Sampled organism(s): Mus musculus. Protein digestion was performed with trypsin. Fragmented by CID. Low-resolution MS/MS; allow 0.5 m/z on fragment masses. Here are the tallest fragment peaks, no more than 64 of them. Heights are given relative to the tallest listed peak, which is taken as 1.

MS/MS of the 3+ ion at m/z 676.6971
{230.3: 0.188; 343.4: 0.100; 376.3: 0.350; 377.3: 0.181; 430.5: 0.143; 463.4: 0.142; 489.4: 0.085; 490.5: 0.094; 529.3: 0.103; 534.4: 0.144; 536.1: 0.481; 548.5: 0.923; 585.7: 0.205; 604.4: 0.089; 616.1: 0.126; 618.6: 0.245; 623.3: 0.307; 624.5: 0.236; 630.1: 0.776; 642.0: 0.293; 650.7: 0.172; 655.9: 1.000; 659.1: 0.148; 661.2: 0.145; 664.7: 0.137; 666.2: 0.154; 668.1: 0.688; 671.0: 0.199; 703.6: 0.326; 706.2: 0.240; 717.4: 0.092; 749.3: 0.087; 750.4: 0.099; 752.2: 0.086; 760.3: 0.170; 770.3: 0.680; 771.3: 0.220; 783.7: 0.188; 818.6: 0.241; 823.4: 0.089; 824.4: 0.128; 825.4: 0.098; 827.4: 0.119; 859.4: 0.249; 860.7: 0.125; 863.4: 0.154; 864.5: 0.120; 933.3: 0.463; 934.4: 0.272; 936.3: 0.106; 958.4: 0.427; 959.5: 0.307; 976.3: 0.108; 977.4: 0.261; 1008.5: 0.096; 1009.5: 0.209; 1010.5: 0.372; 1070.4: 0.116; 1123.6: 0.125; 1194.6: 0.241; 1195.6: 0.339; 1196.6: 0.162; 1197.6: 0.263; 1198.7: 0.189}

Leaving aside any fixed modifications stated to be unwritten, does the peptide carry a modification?
Modified: yes (a TMT 6/10/11-plex tag on the N-terminus, carbamidomethylation on C11 and a TMT 6/10/11-plex tag on K13).

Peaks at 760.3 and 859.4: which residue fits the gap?
The residue matching the gap of 99.1 is valine (V), residue mass 99.1.

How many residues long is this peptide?
It has 13 residues.

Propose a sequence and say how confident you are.
(tmt)-YPNGVVVHYFC(cam)SK(tmt)
Confidence: 99%
Competing matches: none

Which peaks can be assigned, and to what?
376.3 y1+; 536.1 y6++; 548.5 b8++; 585.7 y7++; 623.3 y3+; 630.1 b9++; 703.6 b10++; 760.3 b5+; 770.3 y4+; 771.3 y4+ iso1; 818.6 y12++; 827.4 b12++; 859.4 b6+; 933.3 y5+; 934.4 y5+ iso1; 958.4 b7+; 959.5 b7+ iso1; 1070.4 y6+